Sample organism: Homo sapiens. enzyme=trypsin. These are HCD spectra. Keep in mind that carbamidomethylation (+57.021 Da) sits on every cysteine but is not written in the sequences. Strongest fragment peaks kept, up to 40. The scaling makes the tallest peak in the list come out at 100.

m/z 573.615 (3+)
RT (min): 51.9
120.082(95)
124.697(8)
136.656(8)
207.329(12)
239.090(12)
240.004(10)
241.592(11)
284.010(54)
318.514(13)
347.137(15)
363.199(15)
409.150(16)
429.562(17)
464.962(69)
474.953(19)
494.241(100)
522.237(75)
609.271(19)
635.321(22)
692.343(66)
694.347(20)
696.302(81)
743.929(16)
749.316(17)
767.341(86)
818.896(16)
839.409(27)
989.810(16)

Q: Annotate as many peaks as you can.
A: 120.08 (imm(F)), 363.20 (y3), 409.15 (b3), 494.24 (y4), 522.24 (b4), 609.27 (y5), 635.32 (b5), 692.34 (b6), 696.30 (y6), 767.34 (y7), 839.41 (b7)

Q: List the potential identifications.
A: {"[Acetyl]-HDNILGFIASDMTSR": 0.99}

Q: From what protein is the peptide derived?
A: Activin receptor type-1-like (ACVRL1, P37023), residues 253 to 267.

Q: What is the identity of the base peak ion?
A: Ion y4 is the peak at m/z 494.241: the last 4 residues (MTSR), charge 1+.

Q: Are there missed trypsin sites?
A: There are none.

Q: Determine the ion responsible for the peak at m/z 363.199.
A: Identity of m/z 363.199: y3 - the last 3 residues (TSR), charge 1+.